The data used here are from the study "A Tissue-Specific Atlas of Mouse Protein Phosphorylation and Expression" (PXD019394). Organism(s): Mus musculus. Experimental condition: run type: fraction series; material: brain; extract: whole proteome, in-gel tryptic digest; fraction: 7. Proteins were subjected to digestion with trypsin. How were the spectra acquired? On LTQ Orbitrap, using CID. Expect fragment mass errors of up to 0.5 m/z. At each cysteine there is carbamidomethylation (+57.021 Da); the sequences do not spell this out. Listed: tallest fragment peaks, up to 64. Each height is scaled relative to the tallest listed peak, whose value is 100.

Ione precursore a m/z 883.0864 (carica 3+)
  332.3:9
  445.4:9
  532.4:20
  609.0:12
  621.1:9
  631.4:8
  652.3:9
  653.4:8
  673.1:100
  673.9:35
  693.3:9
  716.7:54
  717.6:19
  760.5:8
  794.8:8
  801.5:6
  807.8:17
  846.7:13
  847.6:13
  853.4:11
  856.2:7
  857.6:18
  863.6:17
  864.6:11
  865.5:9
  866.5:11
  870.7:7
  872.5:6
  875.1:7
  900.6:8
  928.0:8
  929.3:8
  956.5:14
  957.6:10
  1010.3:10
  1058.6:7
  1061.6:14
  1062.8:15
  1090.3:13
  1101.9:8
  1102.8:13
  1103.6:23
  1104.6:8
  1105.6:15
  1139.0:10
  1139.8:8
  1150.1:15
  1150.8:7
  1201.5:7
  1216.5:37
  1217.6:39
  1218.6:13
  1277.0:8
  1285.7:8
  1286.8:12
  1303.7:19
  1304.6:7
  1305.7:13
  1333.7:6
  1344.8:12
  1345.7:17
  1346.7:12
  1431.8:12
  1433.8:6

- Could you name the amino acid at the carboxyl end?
  Lysine (K).

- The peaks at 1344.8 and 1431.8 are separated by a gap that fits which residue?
  With a residue mass of 87.0, serine (S) matches the gap of 87.0.

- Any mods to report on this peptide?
  None.

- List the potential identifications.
  ILNCEYYFISPWWDEVSLNAK, 99%

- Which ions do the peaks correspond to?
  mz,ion
332.3,y3
445.4,y4
532.4,y5
631.4,y6
760.5,y7
1061.6,y9
1344.8,y11
673.1,y11 2+
1431.8,y12
716.7,y12 2+
846.7,y14 2+
928.0,y15 2+
956.5,b7
1103.6,b8
1216.5,b9
609.0,b9 2+
1303.7,b10
652.3,b10 2+
1058.6,b16 2+
857.6,y8-H2O
1285.7,b10-H2O
957.6,b7 13C
1104.6,b8 13C
1304.6,b10 13C

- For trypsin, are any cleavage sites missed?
  There are none.

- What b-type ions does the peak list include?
  b7, b8, b9, b10 and b16.

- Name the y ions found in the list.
  y3, y4, y5, y6, y7, y9, y11, y12, y14 and y15.

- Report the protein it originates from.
  Calcium/calmodulin-dependent protein kinase type IV (Camk4, P08414), residues 250 to 270.